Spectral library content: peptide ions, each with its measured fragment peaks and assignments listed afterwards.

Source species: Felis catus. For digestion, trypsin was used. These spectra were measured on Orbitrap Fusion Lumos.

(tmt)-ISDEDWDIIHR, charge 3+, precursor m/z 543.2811
102.055	4	Imm-E
110.071	7	Imm-H
132.081	3	?
156.592	3	y2^2
158.092	2	y1-NH3
159.091	58	Imm-W
170.060	2	?
175.119	25	y1
187.086	3	?
199.180	2	?
201.123	3	?
213.134	3	y3^2
230.170	8	tag ion
245.077	2	int(DE)
251.150	3	int(IH)
252.145	3	?
269.676	3	y4^2
274.118	3	int(DW-CO)
277.141	2	?
278.124	2	?
285.087	5	?
294.167	2	y2-H2O
295.151	7	y2-NH3
302.113	5	int(DW)
312.178	22	y2
315.259	4	a1
327.190	2	y5^2
343.254	10	b1
364.234	1	int(IIH)
408.235	3	y3-NH3
411.716	10	y6-NH3^2
420.230	2	y6^2
425.262	42	y3
430.286	7	b2
465.230	1	?
473.328	2	?
474.237	2	?
498.340	2	?
521.319	2	y4-NH3
537.277	3	parent-H2O^3
538.345	40	y4
545.312	38	b3
589.321	2	?
636.346	4	y5-NH3
646.360	5	a4
653.372	58	y5
663.355	1	?
674.355	24	b4
702.405	2	?
717.397	4	?
726.450	2	?
771.371	5	b5-H2O
788.380	4	?
789.381	100	b5
839.450	12	y6
930.530	2	?
943.419	3	?
954.476	4	y7
961.428	12	?
975.459	3	b6
1072.474	4	b7-H2O
1090.486	33	b7
1203.568	4	b8
1316.654	2	b9
Confidence in the match: confident

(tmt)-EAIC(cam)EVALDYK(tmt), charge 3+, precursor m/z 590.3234
102.055	10	Imm-E
120.080	11	?
133.042	10	Imm-C(cam)
136.075	19	Imm-Y
157.133	5	int(AI-CO)
171.112	5	int(VA)
181.096	8	?
183.112	6	?
185.127	5	int(AI)
199.070	5	?
199.107	5	?
201.123	4	?
230.169	42	tag ion
263.137	9	?
290.079	13	int(C(cam)E)
343.253	6	?
344.159	6	?
348.173	5	?
352.183	9	?
362.169	8	?
371.200	7	?
376.273	100	y1
377.237	9	?
386.259	5	?
392.181	4	int(LDY)
416.705	9	?
430.247	16	b2
433.242	5	?
433.294	6	?
456.335	4	?
463.283	9	?
466.237	4	?
473.326	7	?
475.340	9	?
489.358	6	?
490.318	9	?
491.278	87	?
492.319	4	?
496.287	6	?
515.336	6	a3
530.347	6	?
539.335	50	y2
543.330	46	b3
562.351	58	?
603.399	7	?
604.406	7	?
610.716	5	?
612.351	15	?
643.394	5	?
654.361	57	y3
703.358	16	b4
703.472	7	?
767.442	19	y4
804.406	11	a5
804.512	6	?
832.399	95	b5
836.539	5	?
838.480	22	y5
931.466	17	b6
1002.503	16	b7
1021.657	6	?
1023.666	6	?
1025.675	4	?
1358.744	5	?
Confidence in the match: confident

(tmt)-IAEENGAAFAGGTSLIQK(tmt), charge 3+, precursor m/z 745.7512
110.071	26	?
120.080	78	Imm-F
136.075	17	?
159.091	48	?
169.097	21	?
169.133	12	?
175.118	29	?
204.079	14	?
230.170	100	tag ion
248.180	19	?
304.161	31	?
329.238	13	?
343.253	21	b1
344.212	26	?
376.275	78	y1
422.223	54	?
457.296	28	?
457.743	31	?
487.306	19	y2-NH3
504.333	81	y2
528.370	17	?
556.246	13	?
556.364	77	?
557.298	13	?
559.330	18	?
600.872	14	?
617.418	36	y3
619.361	17	?
645.852	16	?
672.378	12	b4
695.394	16	?
724.450	37	?
730.391	40	?
730.503	17	y4
736.931	12	?
737.344	14	?
742.465	23	?
778.440	37	?
799.378	19	?
808.327	16	?
817.538	17	y5
834.982	13	?
843.439	40	b6
859.432	60	?
885.468	14	?
886.478	18	a7
912.465	15	?
913.461	39	?
914.471	45	b7
930.470	54	?
946.480	17	?
947.469	21	?
950.509	33	?
951.513	46	?
985.511	64	b8
1013.506	12	?
1032.623	27	y8
1132.579	29	b9
1146.541	19	?
1231.612	23	?
1331.710	15	?
1332.720	22	?
1689.724	13	?
1895.764	14	?
Confidence in the match: confident

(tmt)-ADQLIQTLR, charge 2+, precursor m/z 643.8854
104.052	5	?
110.071	15	?
112.086	6	Imm-R-NH3
116.070	6	?
117.142	6	?
120.080	16	?
136.075	10	?
158.092	16	y1-NH3
159.091	11	?
161.775	7	?
165.093	7	?
175.118	67	y1
175.155	7	?
187.107	7	?
188.159	12	?
212.102	14	int(QT-H2O)
230.113	10	int(QT)
230.169	89	tag ion
248.180	32	?
255.144	14	?
258.072	8	?
273.211	18	a1
288.203	14	y2
301.206	28	b1
376.275	34	?
400.218	10	?
405.730	13	?
414.291	11	?
416.233	73	b2
421.414	8	?
448.099	9	?
449.758	8	?
473.326	11	?
500.285	10	y4-NH3
544.291	36	b3
573.835	8	?
611.828	21	?
621.871	25	?
627.355	23	?
629.378	17	a4
630.391	11	y5
634.880	20	parent-H2O^2
647.888	8	?
657.376	89	b4
660.354	21	?
697.377	9	?
700.369	8	?
747.276	10	?
748.411	9	?
770.458	58	b5
802.430	9	?
828.463	27	?
854.502	10	y7-NH3
871.534	70	y7
886.437	11	?
898.516	33	b6
981.555	22	b7-H2O
986.558	27	y8
999.561	18	b7
1057.593	24	?
1094.629	13	b8-H2O
1128.632	49	?
1129.630	63	?
1130.633	100	?
Confidence in the match: confident

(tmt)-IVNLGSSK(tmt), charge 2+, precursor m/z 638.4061
106.824	2	?
109.818	2	?
110.071	4	?
116.901	2	?
120.081	3	?
120.347	2	?
131.893	2	?
141.940	2	?
148.091	3	?
173.148	4	?
175.119	7	?
176.159	3	?
178.240	6	?
194.250	3	?
205.274	3	?
208.525	3	?
230.170	47	tag ion
259.197	4	?
287.192	15	?
298.155	3	?
315.260	4	a1
358.264	15	y1-H2O
376.276	17	y1
386.260	14	?
401.787	3	?
415.282	8	?
415.782	11	?
443.282	16	?
463.308	9	y2
471.824	9	?
472.324	23	?
507.860	8	?
521.859	24	?
528.371	11	a3
550.338	6	y3
556.366	31	b3
572.381	9	?
581.388	9	?
606.862	9	?
607.361	35	y4
608.267	4	?
629.399	19	parent-H2O^2
629.896	36	parent-NH3^2
641.453	5	a4
669.450	20	b4
718.395	4	?
720.445	25	y5
726.470	8	b5
813.502	10	b6
833.523	6	?
848.425	4	?
849.430	5	?
890.551	33	?
900.538	4	b7
918.544	8	?
960.398	3	?
989.618	9	?
1046.640	23	?
1100.666	6	?
1101.652	6	?
1103.666	5	?
1117.676	28	?
1118.678	100	?
1120.682	52	?
Confidence in the match: confident